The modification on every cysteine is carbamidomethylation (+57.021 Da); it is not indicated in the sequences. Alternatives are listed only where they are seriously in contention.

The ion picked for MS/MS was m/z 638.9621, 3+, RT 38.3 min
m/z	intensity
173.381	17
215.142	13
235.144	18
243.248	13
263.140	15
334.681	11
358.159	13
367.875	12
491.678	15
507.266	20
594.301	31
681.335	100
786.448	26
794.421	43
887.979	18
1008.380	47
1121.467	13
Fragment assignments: 507.266: y4; 594.301: y5 +S; 681.335: y6 +S; 794.421: y7 +L; 263.140: b2 +YV; 1008.380: b9; 1121.467: b10 +L; 235.144: a2; 358.159: int(EDL)
Putative peptide: YVADEADEDLLSSFANR [strong, 90%]
Formula: C82H123N21O32 | Calculated mass: 1913.8643 Da | Intensity explained: 71% | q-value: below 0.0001 | Order taken from the database: Y1-V2, A3-D9, F14-R17

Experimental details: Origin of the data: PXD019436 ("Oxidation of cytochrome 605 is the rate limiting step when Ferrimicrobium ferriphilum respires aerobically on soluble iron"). Sample species: Ferrimicrobium acidiphilum DSM 19497. Conditions of this sample: strain: DSM 19497; material: cells. The proteins underwent trypsin digestion. How were the spectra acquired? On Orbitrap Fusion, using HCD.